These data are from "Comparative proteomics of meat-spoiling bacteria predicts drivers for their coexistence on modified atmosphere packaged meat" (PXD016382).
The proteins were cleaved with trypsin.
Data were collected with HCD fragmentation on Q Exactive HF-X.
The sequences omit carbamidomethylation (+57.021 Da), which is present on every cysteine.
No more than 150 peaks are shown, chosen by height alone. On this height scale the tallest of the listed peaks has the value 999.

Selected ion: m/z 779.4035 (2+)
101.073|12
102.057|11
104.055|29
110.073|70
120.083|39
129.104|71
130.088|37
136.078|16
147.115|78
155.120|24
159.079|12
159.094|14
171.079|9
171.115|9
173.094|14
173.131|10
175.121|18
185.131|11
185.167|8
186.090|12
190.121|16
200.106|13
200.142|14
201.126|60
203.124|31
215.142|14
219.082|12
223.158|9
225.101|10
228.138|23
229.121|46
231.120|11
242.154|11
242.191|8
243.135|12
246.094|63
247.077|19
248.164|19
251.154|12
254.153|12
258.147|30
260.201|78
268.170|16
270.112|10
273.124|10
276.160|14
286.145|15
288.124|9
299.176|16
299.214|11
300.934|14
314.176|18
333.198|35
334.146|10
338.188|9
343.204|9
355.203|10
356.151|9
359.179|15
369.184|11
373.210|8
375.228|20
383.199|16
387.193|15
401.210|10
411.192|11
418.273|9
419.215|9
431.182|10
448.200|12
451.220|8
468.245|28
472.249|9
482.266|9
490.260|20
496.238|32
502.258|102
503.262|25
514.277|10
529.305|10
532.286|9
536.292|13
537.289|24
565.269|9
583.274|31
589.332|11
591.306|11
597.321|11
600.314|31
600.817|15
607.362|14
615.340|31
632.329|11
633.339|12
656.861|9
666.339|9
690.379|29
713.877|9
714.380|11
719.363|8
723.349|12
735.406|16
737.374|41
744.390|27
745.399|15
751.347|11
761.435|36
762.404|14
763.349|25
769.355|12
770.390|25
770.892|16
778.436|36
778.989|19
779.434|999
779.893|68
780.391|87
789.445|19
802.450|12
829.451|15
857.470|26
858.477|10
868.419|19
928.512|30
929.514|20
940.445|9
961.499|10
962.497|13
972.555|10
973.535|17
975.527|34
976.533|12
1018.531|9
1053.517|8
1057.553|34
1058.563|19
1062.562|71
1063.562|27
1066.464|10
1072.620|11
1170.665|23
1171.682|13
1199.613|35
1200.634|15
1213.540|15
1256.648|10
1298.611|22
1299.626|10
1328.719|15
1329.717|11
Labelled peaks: 147.12 = y1 +K, 260.20 = y2 +L, 375.23 = y3 +D, 490.26 = y4 +D, 589.33 = y5 +V, 690.38 = y6 +T, 789.45 = y7 +V, 975.53 = y8 +W, 1062.56 = y9 +S, 1199.61 = y10 +H, 600.31 = y10++, 656.86 = y11++ +L, 713.88 = y12++ +N, 246.09 = b2 +MN, 359.18 = b3 +L, 496.24 = b4 +H, 583.27 = b5 +S, 769.36 = b6 +W, 868.42 = b7 +V, 1298.61 = b11, 129.10 = y1-H2O, 130.09 = y1-NH3, 242.19 = y2-H2O, 472.25 = y4-H2O, 591.31 = y10-H2O++, 565.27 = b5-H2O, 751.35 = b6-H2O, 468.25 = a4, 770.39 = p-H2O++, 338.19 = internal-LHS, 431.18 = internal-TVDD, 104.06 = imm M, 110.07 = imm H, 159.09 = imm W, 600.82 = y10++ 13C, 714.38 = y12++ 13C, 770.89 = p-H2O++ 13C, 976.53 = y8 13C, 1063.56 = y9 13C
Call: MNLHSWVTVDDLK (confident)
Mods: none
Chemical formula: C69H108N18O21S
Calculated monoisotopic mass: 1556.7657 Da
Bond coverage: 12 of 12
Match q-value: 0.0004
Precursor neutral mass: 1556.792 Da